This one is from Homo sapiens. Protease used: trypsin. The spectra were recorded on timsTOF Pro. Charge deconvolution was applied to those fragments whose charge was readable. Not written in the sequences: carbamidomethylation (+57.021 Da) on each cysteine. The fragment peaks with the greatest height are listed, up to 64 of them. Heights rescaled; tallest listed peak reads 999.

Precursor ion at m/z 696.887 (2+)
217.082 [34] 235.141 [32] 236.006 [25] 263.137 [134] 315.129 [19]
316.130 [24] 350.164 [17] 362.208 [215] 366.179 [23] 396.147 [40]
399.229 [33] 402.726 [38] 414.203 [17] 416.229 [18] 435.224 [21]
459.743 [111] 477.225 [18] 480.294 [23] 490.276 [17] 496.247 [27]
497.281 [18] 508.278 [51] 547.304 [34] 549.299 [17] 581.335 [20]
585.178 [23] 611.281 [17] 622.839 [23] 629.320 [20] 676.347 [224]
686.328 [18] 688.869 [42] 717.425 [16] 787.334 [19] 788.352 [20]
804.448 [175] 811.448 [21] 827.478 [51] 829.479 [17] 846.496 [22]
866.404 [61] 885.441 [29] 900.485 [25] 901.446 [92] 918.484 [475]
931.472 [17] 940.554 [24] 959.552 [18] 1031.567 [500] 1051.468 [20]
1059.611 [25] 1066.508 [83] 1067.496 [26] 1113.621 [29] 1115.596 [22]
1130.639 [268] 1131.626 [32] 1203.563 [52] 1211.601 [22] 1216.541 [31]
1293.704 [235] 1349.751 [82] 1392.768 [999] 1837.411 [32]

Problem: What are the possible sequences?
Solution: VYVINKEICVR
Probability correct: 99%

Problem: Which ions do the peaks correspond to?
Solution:
* 235.14 = a2
* 263.14 = b2
* 362.21 = b3
* 402.73 = y6++
* 459.74 = y7++
* 547.30 = y4
* 676.35 = y5
* 717.43 = b6
* 804.45 = y6
* 900.49 = y7-H2O
* 901.45 = y7-NH3
* 918.48 = y7
* 959.55 = b8
* 1031.57 = y8
* 1113.62 = y9-NH3
* 1130.64 = y9
* 1293.70 = y10
* 1392.77 = precursor

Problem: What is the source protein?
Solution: Microfibrillar-associated protein 2 (MFAP2, P55001), residues 129 to 139.

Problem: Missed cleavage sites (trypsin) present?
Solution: 1; cleavage was missed after K6.

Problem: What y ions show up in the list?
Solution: y4, y5, y6, y7, y8, y9 and y10.